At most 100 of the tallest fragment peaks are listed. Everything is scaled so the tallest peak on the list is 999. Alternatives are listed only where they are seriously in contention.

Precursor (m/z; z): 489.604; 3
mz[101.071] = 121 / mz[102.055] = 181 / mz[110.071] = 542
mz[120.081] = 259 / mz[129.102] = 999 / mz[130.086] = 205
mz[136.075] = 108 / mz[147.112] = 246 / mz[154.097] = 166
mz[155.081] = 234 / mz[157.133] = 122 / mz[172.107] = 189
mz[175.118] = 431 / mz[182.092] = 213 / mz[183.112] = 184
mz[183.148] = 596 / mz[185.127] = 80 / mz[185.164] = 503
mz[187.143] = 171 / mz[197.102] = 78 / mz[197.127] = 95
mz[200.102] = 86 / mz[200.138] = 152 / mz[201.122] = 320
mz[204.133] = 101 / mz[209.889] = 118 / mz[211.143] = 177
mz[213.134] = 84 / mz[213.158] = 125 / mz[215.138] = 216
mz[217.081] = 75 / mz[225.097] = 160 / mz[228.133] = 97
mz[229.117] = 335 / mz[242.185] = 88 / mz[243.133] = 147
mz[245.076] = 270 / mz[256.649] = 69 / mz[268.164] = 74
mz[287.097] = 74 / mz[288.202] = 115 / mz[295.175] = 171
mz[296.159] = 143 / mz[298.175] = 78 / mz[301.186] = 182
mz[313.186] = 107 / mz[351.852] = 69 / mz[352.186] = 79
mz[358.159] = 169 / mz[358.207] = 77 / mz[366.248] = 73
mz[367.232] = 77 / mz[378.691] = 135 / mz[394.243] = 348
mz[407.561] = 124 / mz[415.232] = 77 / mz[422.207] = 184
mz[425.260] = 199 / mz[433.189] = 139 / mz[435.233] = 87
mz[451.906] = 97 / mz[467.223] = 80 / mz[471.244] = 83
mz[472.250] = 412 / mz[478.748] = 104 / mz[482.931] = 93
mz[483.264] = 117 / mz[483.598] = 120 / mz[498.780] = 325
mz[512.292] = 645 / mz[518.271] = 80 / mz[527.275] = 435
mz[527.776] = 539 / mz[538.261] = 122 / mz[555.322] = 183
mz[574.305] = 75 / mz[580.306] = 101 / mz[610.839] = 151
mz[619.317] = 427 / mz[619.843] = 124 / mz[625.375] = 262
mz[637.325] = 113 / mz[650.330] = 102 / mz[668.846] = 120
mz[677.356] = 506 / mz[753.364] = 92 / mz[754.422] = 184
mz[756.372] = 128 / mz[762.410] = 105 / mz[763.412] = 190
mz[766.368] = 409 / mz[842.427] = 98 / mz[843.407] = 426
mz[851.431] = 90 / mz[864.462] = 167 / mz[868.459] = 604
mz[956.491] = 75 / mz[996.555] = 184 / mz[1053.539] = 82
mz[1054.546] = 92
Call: LDELKNELSHLR
Confidence in the match: 0.99
Monoisotopic mass: 1465.7889 Da
Explained intensity: 32%
Backbone bonds with an ion: 11 of 11
Order not shown by the fragments: none
Matched peaks: 175.118 is y1; 288.202 is y2; 425.260 is y3; 213.134 is y3(2+); 512.292 is y4; 256.649 is y4(2+); 625.375 is y5; 754.422 is y6; 868.459 is y7; 996.555 is y8; 498.780 is y8(2+); 555.322 is y9(2+); 619.843 is y10(2+); 677.356 is y11(2+); 451.906 is y11(3+); 229.117 is b2; 358.159 is b3; 471.244 is b4; 842.427 is b7; 851.431 is y7-NH3; 610.839 is y10-H2O(2+); 668.846 is y11-NH3(2+); 201.122 is a2; 483.598 is prec-H2O(3+); 467.223 is int. ELSH; 102.055 is imm E; 110.071 is imm H

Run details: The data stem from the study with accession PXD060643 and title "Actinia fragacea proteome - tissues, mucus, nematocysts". The origin of the sample is Actinia fragacea. The sample: extract: SDT buffer protein extract, trypsin digest. The digesting enzyme was trypsin. Instrument of acquisition: Q Exactive HF.